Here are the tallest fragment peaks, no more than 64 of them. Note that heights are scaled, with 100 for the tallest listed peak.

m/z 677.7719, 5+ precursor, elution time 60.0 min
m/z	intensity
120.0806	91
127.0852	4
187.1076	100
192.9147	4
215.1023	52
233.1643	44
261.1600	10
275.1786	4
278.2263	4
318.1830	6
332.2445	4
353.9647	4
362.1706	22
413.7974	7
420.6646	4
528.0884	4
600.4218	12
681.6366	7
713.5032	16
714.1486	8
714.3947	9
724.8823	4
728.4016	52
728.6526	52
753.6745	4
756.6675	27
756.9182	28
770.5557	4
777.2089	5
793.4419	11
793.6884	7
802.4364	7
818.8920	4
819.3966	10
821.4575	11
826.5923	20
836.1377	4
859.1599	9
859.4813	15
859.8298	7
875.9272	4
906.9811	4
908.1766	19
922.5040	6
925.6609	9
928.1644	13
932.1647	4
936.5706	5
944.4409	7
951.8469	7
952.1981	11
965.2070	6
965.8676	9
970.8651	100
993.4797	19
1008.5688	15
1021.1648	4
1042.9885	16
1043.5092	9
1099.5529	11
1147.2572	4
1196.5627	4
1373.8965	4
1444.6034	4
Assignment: DVFLGMFLYEYARRHPDYSVVLLLRLAK 0.90
Chemical formula: C160H246N40O39S | Precursor error: +0.4 ppm | Backbone bonds with an ion: 11 of 27 | Protein match: Albumin (ALB, P02768) | Position in protein: 348-375 | Taxon: Homo sapiens | Observed mass: 3383.823 Da | Order not fixed by the main ion series: D1-V2, Y9-V20, L24-K28
Fragment assignments:
Imm-F	120.0806
a2	187.1076
b2	215.1023
int. FL-CO	233.1643
int. FL	261.1600
int. FLG	318.1830
b3	362.1706
y7++	413.7974
y5	600.4218
y6	713.5032
y20+++	821.4575
y7	826.5923
y21+++	859.1599
y22+++	908.1766
y8	925.6609
y23+++	951.8469
y24+++	970.8651
y25+++	1008.5688

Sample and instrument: The analysed material came from Homo sapiens. Proteolytic enzyme: trypsin. Fragmentation by HCD.